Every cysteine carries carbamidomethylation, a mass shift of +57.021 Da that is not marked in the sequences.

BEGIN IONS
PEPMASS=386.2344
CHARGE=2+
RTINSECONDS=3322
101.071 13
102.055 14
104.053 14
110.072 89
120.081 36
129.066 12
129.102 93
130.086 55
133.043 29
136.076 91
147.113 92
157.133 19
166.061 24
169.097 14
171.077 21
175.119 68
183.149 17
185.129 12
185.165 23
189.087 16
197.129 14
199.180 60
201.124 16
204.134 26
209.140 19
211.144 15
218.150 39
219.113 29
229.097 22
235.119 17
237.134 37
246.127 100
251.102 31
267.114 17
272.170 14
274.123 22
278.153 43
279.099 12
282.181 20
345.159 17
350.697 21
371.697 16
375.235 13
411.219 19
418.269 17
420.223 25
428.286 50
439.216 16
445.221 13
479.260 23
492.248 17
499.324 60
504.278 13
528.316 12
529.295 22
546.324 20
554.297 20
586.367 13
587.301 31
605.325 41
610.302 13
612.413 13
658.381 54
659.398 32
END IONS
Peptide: LPAELTK
Confidence: tentative, 40%
Next best: ALPELTK [tentative, 40%]; none of these [doubtful, 20%]
The evidence is split between these peptides.
Neutral mass: 770.454 Da
Fragment annotation (top candidate): imm(E) (102.055); y1-H2O (129.102); y1-NH3 (130.086); y1 (147.113); a2 (183.149); b2 (211.144); y4-NH3(2+) (237.134); b3 (282.181); y6 (658.381)

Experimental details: Sample: Homo sapiens. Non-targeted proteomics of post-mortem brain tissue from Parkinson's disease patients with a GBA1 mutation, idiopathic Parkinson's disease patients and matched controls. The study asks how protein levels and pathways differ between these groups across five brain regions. Sample details: material: brain tissue; clinical group: control. Enzyme used for proteolysis: trypsin. Acquisition details: instrument Q Exactive HF, fragmentation HCD.